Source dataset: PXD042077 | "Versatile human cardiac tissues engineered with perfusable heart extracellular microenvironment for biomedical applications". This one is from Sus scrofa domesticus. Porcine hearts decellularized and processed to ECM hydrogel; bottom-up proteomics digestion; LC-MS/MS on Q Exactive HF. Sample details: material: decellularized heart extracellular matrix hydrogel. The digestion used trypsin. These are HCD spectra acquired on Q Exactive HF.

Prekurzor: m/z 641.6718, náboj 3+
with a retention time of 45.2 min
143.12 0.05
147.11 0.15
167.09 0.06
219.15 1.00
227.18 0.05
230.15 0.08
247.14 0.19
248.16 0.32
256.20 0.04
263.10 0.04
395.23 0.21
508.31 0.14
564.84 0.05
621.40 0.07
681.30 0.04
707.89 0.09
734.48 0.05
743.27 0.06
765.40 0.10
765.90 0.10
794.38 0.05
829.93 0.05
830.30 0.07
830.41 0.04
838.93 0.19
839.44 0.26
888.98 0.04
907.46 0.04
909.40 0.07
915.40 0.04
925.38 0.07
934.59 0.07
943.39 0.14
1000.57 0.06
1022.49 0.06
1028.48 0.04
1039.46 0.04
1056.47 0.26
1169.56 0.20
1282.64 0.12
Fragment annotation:
147.11 y1
248.16 y2
395.23 y3
508.31 y4
621.40 y5
734.48 y6
934.59 y8
564.84 y9++
707.89 y12++
765.40 y13++
838.93 y14++
247.14 b2
230.15 y2-H2O
830.41 y14-NH3++
219.15 a2
227.18 int(LI)
263.10 int(FD)
765.90 y13++ isotope
839.44 y14++ isotope
Best match: FVFDGNDH(cam)SLIILFTK, 90%
Modifications: carbamidomethylation on H8
Chemical formula: C91H135N21O25
Monoisotopic mass: 1921.9938 Da
Share of listed intensity explained: 66%
Bonds covered: 11 of 15
Residues the ladder does not order: F1-V2, G5-D7, S9-L10